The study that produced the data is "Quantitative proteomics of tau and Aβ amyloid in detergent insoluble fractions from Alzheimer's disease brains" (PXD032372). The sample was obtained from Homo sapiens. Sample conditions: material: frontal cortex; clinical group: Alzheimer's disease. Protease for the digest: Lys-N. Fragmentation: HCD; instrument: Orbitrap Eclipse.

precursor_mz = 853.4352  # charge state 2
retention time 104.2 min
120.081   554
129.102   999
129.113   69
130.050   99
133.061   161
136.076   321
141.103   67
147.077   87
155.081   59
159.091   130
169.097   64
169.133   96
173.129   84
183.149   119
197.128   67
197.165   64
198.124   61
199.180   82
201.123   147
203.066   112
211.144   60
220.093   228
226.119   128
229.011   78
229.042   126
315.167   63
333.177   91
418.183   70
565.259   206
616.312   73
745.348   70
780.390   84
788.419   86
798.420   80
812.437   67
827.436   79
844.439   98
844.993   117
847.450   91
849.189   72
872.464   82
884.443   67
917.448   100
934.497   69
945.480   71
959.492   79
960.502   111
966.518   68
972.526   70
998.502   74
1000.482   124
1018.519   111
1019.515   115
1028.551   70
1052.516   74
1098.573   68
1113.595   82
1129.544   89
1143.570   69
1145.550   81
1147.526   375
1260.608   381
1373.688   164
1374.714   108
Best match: KSWDVETATELLLSN (prob. 99%)
PTMs: none
Formula: C75H120N18O27
Monoisotopic mass: 1704.8570 Da
Precursor error: -0.7 ppm
Matched intensity: 30%
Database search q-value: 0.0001
Protein: Ubiquitin-conjugating enzyme E2 K (UBE2K, P61086)
Residues: 186-200
Protein's organism: Homo sapiens
Neutral mass: 1704.856 Da
Order taken from the database: K1-V5, T7-A8, T9-E10
Assigned peaks: y1 = 133.06; y2 = 220.09; y3 = 333.18; b5 = 616.31; b6 = 745.35; b8 = 917.45; b10 = 1147.53; b11 = 1260.61; b12 = 1373.69; y2-NH3 = 203.07; y3-H2O = 315.17; b2-H2O = 198.12; b9-H2O = 1000.48; b10-H2O 2+ = 565.26; prec-H2O 2+ = 844.44; immonium W = 159.09